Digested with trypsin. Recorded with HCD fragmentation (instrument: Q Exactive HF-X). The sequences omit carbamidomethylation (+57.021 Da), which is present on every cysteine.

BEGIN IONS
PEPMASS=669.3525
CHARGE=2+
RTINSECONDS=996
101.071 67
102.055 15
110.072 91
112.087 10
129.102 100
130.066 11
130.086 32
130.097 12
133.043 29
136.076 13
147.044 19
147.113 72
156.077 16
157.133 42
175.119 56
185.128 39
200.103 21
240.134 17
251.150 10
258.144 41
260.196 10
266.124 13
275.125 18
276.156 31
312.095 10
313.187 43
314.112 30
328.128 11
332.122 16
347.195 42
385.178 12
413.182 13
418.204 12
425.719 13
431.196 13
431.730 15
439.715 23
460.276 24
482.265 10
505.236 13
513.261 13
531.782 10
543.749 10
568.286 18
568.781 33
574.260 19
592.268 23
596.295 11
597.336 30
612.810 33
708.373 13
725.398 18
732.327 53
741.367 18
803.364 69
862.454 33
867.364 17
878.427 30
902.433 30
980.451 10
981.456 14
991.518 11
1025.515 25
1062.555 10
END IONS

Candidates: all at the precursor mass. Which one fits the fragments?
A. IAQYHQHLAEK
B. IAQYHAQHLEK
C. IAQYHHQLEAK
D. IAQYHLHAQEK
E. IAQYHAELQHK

Answer: A
Match counts for b and y ions: 20 for A, 13 for B, 15 for C, 13 for D and 10 for E.

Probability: 99%
Fragment matches: 147.113 -> y1 | 276.156 -> y2 | 347.195 -> y3 | 460.276 -> y4 | 597.336 -> y5 | 725.398 -> y6 | 862.454 -> y7 | 431.730 -> y7^2+ | 1025.515 -> y8 | 513.261 -> y8^2+ | 612.810 -> y10^2+ | 185.128 -> b2 | 313.187 -> b3 | 741.367 -> b6 | 878.427 -> b7 | 439.715 -> b7^2+ | 991.518 -> b8 | 1062.555 -> b9 | 531.782 -> b9^2+ | 596.295 -> b10^2+ | 129.102 -> y1-18 | 130.086 -> y1-17 | 258.144 -> y2-18 | 708.373 -> y6-17 | 568.286 -> y9-18^2+ | 568.781 -> y9-17^2+ | 157.133 -> a2 | 200.103 -> AQ internal | 251.150 -> HL internal | 266.124 -> HQ internal | 101.071 -> imm Q | 102.055 -> imm E | 110.072 -> imm H | 136.076 -> imm Y